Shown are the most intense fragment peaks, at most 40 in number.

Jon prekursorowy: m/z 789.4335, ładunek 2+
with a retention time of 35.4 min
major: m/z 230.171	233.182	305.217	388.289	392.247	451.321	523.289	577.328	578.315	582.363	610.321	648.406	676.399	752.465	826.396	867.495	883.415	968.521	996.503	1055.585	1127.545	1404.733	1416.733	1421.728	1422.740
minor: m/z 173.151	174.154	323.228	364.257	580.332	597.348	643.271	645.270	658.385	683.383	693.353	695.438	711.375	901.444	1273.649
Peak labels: {"whole tag": 305.22, "a1": 364.26, "b1": 392.25, "y1": 451.32, "b2": 523.29, "y2": 582.36, "b3": 610.32, "b4-H2O": 693.35, "b4": 711.38, "y4": 752.47, "b5": 826.40, "y5": 867.50, "b6": 883.42, "b7": 996.50, "y7": 1055.59, "b8": 1127.55}
Ranked matches:
* (tmtpro)-SMSTDGLMK(tmtpro) (99%)
Modifications: a TMTpro tag on the N-terminus and a TMTpro tag on K9
Formula: C54[13C]14H118N12[15N]4O21S2
Calculated mass: 1576.8450 Da
Bond coverage: 8 of 8
From protein: Citrate synthase, mitochondrial (Cs, Q9CZU6)
Location: 451-459
Order taken from the database: none

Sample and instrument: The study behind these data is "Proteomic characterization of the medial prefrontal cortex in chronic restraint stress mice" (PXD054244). The sample under study is from Mus musculus. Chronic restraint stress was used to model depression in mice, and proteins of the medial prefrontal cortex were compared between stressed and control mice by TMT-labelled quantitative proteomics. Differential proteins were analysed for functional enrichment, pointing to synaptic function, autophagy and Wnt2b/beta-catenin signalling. Conditions of this sample: material: medial prefrontal cortex. Enzyme used for proteolysis: trypsin. Run on Orbitrap Fusion Lumos.